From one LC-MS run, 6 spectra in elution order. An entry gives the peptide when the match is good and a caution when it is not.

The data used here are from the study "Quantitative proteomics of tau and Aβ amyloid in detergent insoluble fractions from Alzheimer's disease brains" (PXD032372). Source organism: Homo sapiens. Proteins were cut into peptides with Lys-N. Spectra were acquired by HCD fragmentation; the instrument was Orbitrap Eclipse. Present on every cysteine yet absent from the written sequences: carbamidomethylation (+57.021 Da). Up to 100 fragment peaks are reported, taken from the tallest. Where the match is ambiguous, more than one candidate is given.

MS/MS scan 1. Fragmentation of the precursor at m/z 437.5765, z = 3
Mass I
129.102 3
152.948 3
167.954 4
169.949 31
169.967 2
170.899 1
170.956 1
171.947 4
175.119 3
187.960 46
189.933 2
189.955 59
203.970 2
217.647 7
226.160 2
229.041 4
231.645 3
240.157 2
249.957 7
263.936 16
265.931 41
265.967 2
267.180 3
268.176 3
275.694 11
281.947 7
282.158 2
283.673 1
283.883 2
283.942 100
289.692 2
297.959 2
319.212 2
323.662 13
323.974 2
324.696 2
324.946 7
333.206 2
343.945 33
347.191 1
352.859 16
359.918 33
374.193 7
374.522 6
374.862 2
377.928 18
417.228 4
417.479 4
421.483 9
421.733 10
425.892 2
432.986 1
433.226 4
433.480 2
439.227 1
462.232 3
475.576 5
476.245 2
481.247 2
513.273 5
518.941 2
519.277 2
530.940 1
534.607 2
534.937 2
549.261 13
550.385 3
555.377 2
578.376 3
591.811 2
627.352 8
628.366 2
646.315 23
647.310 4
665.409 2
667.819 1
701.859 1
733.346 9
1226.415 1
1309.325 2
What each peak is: 462.232 (y_4) | 549.261 (y_5) | 646.315 (y_6) | 323.662 (y_6++) | 733.346 (y_7) | 591.811 (y_11++) | 240.157 (b_4++) | 578.376 (b_5) | 289.692 (b_5++) | 665.409 (b_6) | 333.206 (b_6++) | 268.176 (b_2-NH3) | 231.645 (b_4-NH3++) | 324.696 (b_6-NH3++) | 550.385 (a_5)
Candidate peptides:
1. KRPPVSPSGRTE [90%]
Elemental formula: C55H95N19O18
Theoretical neutral mass: 1309.7102 Da
Mass error: -2.0 ppm
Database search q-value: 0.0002
From protein: Ankyrin-2 (ANK2, Q01484)
Residues: 1912-1923
Measured neutral mass: 1309.708 Da
Residues the ladder does not order: R2-P4, G9-E12

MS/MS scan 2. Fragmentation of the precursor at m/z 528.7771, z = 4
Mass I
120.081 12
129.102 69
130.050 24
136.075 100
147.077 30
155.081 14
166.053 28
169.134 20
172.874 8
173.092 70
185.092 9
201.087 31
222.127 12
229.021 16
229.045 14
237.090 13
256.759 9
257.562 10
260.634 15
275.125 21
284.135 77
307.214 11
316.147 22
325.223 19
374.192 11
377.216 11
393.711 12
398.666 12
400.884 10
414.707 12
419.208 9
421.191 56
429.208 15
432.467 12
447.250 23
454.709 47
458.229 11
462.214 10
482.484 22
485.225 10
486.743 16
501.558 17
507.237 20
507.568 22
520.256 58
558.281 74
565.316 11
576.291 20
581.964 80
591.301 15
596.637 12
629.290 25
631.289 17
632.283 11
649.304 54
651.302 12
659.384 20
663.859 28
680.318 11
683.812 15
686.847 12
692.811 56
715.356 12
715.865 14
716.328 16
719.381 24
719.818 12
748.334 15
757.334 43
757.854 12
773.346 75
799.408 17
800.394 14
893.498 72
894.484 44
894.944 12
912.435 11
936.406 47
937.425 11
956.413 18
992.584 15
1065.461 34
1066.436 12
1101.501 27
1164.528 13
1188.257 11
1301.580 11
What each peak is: 659.384 (y_6) | 893.498 (y_8) | 447.250 (y_8++) | 565.316 (y_10++) | 377.216 (y_10+++) | 400.884 (y_11+++) | 686.847 (y_13++) | 715.356 (y_14++) | 596.637 (y_18+++) | 325.223 (b_3) | 912.435 (b_10) | 307.214 (b_3-H2O)
Candidate peptides:
1. KPVPSSSGGDAHVPHGSQVIR [90%]
Elemental formula: C90H146N30O29
Theoretical neutral mass: 2111.0872 Da
Mass error: -3.7 ppm
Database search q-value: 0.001
From protein: Presequence protease, mitochondrial (PITRM1, Q5JRX3)
Residues: 820-840
Measured neutral mass: 2111.079 Da
Residues the ladder does not order: K1-V3, P4-S7, G9-D10, H12-V13, P14-H15, G16-R21

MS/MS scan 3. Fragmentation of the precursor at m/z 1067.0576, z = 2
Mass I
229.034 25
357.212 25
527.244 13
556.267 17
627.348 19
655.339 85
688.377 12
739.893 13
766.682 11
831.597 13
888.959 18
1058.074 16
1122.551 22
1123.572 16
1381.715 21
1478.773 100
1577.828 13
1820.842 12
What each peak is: 357.212 (y_3) | 688.377 (y_6) | 1381.715 (y_15) | 1478.773 (y_16) | 739.893 (y_16++) | 1577.828 (y_17) | 556.267 (b_5) | 655.339 (b_6) | 888.959 (b_19++) | 627.348 (a_6) | 527.244 (internal PSQDV)
Candidate peptides:
1. KPSQDVPPPATAAAGGPPHPQL [60%]
2. another sequence or form [40%]
Measured neutral mass: 2132.101 Da

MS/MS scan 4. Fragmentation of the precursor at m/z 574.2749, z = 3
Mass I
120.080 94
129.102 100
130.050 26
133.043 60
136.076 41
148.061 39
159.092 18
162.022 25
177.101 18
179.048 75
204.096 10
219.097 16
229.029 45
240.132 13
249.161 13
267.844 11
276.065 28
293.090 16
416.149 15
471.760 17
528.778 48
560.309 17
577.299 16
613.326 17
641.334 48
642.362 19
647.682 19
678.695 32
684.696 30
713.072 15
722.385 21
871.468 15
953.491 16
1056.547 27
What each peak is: 179.048 (y_1) | 293.090 (y_2) | 471.760 (b_8++) | 1056.547 (b_9) | 528.778 (b_9++) | 577.299 (b_10++) | 641.334 (b_12++) | 276.065 (y_2-NH3) | 120.080 (immonium F) | 133.043 (immonium C(cam)) | 136.076 (immonium Y)
Candidate peptides:
1. KLTALDYHNPAGFNC [90%]
Elemental formula: C76H113N21O23S
Theoretical neutral mass: 1719.8039 Da
Mass error: -0.6 ppm
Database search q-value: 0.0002
From protein: RNA transcription, translation and transport factor protein (RTRAF, Q9Y224)
Residues: 5-19
Measured neutral mass: 1719.803 Da
Residues the ladder does not order: K1-H8, A11-G12

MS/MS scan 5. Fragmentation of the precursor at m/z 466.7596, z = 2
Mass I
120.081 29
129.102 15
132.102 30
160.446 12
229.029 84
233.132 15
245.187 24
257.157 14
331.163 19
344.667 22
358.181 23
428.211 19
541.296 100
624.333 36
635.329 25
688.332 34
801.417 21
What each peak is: 132.102 (y_1) | 245.187 (y_2) | 331.163 (b_3) | 428.211 (b_4) | 541.296 (b_5) | 688.332 (b_6) | 344.667 (b_6++) | 801.417 (b_7) | 624.333 (b_6-CH4SO) | 358.181 (internal PIM(+15.99))
Candidate peptides:
1. KSDPIM(+15.99)LL [98%]
Elemental formula: C41H73N9O13S
Theoretical neutral mass: 931.5049 Da
Mass error: -0.2 ppm
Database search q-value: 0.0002
From protein: Pyruvate dehydrogenase E1 component subunit alpha, somatic form, mitochondrial (PDHA1, P08559)
Residues: 313-320
Measured neutral mass: 931.505 Da
Residues the ladder does not order: K1-D3

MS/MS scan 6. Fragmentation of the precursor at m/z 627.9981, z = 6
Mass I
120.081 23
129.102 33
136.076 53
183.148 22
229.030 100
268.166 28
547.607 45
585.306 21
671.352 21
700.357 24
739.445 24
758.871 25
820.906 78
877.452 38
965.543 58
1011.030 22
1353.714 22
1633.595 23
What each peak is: 739.445 (y_6) | 965.543 (y_8) | 758.871 (y_12++) | 129.102 (b_2++) | 820.906 (b_15++) | 547.607 (b_15+++) | 877.452 (b_16++) | 585.306 (b_16+++) | 1011.030 (b_19++) | 268.166 (internal PIG) | 136.076 (immonium Y)
Candidate peptides:
1. KKSCHTGLGRSAGWNIPIGLLYCDLPEPRKPLE [60%]
2. another sequence or form [40%]
Measured neutral mass: 3761.945 Da